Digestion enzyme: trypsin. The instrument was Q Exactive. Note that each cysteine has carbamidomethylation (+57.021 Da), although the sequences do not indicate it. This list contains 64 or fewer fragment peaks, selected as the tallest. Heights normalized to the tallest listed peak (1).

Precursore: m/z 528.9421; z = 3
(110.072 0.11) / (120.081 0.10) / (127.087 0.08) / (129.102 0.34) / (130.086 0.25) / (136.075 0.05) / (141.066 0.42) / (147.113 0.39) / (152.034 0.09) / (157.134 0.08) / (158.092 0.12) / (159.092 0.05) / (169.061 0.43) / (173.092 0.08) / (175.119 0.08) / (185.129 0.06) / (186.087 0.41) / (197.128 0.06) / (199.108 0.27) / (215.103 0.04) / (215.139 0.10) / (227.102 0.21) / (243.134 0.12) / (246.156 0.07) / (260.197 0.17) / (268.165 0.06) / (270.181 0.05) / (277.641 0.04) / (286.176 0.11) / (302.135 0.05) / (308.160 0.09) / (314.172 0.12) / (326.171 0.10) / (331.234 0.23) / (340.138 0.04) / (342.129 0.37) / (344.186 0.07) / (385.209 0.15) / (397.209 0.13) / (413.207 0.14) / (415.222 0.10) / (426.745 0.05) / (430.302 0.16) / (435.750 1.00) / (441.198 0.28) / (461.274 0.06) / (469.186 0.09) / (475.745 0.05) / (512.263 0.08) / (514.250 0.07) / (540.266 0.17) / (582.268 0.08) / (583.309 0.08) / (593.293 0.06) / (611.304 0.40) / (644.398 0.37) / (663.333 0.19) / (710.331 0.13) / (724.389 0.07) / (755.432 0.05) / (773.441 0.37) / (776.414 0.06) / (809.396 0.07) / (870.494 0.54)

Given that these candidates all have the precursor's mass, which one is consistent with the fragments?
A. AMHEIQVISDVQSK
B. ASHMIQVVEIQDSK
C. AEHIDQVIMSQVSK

A, namely AMHEIQVISDVQSK.

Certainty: 99%
Marked peaks: y1 +K at 147.113, y4 +VQS at 461.274, y6 +SD at 663.333, y7 +I at 776.414, b3 +AMH at 340.138, b4 +E at 469.186, b5 +I at 582.268, b6 +Q at 710.331, b7 +V at 809.396, y1-H2O at 129.102, y1-NH3 at 130.086, y3-H2O at 344.186, y3-NH3++ at 173.092, imm. H at 110.072
Apparently also in the isolation window: ANPEDVVAIK/2 at m/z 528.29, with b2 at 186.087, y2 at 260.197, y3 at 331.234, y4 at 430.302, y6 at 644.398, y7 at 773.441, y8 at 870.494